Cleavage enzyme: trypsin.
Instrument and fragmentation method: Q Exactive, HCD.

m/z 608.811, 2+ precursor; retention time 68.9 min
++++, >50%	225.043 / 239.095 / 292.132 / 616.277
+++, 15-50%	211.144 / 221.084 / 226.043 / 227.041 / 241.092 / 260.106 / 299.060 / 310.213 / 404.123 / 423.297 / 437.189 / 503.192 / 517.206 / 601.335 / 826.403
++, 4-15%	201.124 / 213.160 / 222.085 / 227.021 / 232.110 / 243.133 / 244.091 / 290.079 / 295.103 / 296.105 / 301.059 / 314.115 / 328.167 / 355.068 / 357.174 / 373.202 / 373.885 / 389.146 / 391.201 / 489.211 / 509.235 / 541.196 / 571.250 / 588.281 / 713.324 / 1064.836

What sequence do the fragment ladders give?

The neutral mass is 1215.607 Da for the 2+ precursor at m/z 608.811.

The y series is read from the C-terminus and starts from water plus a proton (19.018):
y2 292.132: +273.114 = a gap that could be C(+57.02) + L/I, or S + W
y3 391.201: +99.069 = V
y5 601.335: +210.134 = a gap that could be L/I + P
Difference between MH+ and the last y ion: 615.28 = a stretch that the mass alone does not identify

b fragments, read from the N-terminus, starting with one proton (1.007):
b2 260.106: +259.099 = a gap that could be C(+57.02) + V, or M + Q
b3 389.146: +129.040 = E
b4 503.192: +114.046 = N
b5 616.277: +113.085 = L/I
b6 713.324: +97.047 = P
b7 826.403: +113.079 = L/I
Final b -> MH+ less water: 372.20 = a stretch that the mass alone does not identify

Putting the steps together: [259.099 Da]ENLPLV[273.114 Da]. This is not a full sequence. I and L are not distinguished.

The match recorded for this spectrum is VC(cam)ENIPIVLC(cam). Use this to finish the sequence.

259.099: VC(cam), 259.099 by calculation
273.114: LC(cam), 273.115 by calculation
Calculated mass 1215.599 Da; observed 1215.607 Da.

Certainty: 0.99
Fragment assignments: 232.110 a2 | 260.106 b2 | 292.132 y2 | 310.213 internal-PIV | 357.174 internal-ENI | 389.146 b3 | 391.201 y3 | 404.123 internal-C(cam)EN | 423.297 internal-IPIV | 503.192 b4 | 517.206 internal-C(cam)ENI | 588.281 a5 | 601.335 y5 | 616.277 b5 | 713.324 b6 | 826.403 b7